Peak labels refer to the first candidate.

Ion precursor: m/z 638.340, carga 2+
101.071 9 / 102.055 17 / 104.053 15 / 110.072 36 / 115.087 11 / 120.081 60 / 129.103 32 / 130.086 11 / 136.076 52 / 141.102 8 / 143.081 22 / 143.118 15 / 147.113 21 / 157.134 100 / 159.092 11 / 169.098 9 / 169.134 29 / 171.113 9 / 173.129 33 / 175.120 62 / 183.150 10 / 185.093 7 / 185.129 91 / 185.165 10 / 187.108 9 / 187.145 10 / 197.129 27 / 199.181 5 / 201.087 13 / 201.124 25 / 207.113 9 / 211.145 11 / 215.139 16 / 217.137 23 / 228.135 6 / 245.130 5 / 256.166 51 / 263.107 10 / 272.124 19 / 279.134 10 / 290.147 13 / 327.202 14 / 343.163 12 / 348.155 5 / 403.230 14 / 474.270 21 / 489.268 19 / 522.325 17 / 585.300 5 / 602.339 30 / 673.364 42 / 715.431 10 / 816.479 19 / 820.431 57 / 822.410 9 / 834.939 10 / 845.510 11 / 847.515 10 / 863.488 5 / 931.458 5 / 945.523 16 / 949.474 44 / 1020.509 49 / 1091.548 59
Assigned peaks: 175.120: y(1) +R; 290.147: y(2) +D; 403.230: y(3) +L; 474.270: y(4) +A; 673.364: y(6) +AQ; 820.431: y(7) +F; 949.474: y(8) +E; 1020.509: y(9) +A; 1091.548: y(10) +A; 185.129: b(2) +AL; 256.166: b(3) +A; 327.202: b(4) +A; 931.458: y(8)-H2O; 585.300: b(6)-H2O; 157.134: a(2); 115.087: int AA-CO; 143.081: int AA; 201.087: int AE; 272.124: int AAE; 348.155: int AEF; 101.071: imm. Q; 102.055: imm. E; 120.081: imm. F
Proposed peptide: ALAAEFAQALDR [0.99]
Formula: C56H90N16O18
Calculated mass: 1274.6619 Da
Measured neutral mass: 1274.665 Da

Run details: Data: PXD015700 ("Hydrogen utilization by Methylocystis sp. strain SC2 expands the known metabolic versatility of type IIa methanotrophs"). The sample was prepared from Methylocystis hydrogenophila. Experimental condition: strain: SC2; material: cells. Enzyme used for proteolysis: trypsin. Spectra from Q Exactive.